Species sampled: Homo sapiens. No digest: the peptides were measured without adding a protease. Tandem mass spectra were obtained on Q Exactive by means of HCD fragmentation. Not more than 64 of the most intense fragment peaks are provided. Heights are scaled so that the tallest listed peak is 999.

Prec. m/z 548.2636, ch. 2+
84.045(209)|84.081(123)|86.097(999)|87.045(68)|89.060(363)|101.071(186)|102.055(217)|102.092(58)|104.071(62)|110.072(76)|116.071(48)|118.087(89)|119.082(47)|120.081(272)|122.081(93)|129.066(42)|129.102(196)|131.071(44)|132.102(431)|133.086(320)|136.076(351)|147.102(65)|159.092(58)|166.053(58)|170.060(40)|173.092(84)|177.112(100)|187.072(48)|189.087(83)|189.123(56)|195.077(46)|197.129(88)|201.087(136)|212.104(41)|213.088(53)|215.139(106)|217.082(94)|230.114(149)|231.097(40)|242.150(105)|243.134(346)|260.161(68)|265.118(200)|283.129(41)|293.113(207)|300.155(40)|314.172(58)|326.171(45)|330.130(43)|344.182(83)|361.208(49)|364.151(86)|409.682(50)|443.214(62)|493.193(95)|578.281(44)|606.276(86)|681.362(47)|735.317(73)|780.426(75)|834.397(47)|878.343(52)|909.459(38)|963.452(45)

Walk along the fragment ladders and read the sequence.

A precursor at m/z 548.2636 with charge 2+ means a neutral mass of 1094.513 Da.

The y series is read from the C-terminus and starts from water plus a proton (19.018):
y1 132.102: +113.084 = L/I
y2 260.161: +128.059 = Q
y3 361.208: +101.047 = T
Mass difference, last y ion to MH+: 734.31 = a stretch that the mass alone does not identify

b ladder, read from the N-terminal end, beginning with a proton (1.007):
b2 293.113: +292.106 = a gap (could be E + Y, in either order)
b3 364.151: +71.038 = A
b4 493.193: +129.042 = E
b5 606.276: +113.083 = L/I
b6 735.317: +129.041 = E
From: last b ion; to: whole peptide (MH+ - H2O); difference: 342.19 = a gap (could be R + W, in either order)

Reading, N- to C-terminus: {292.106}AELETQL (unresolved stretches are given as masses). L is written for L/I.

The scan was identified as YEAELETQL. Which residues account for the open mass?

292.106: YE, 292.106 by calculation
Calculated mass 1094.513 Da; observed 1094.513 Da.

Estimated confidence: 99%
Labelled peaks: 132.10 = y1, 260.16 = y2, 361.21 = y3, 293.11 = b2, 364.15 = b3, 493.19 = b4, 606.28 = b5, 735.32 = b6, 242.15 = y2-H2O, 243.13 = y2-NH3, 344.18 = y3-NH3, 265.12 = a2, 578.28 = a5, 314.17 = int. AEL, 330.13 = int. EAE, 443.21 = int. EAEL, 84.05 = immonium E-H2O, 86.10 = immonium L/I, 101.07 = immonium Q, 102.06 = immonium E, 136.08 = immonium Y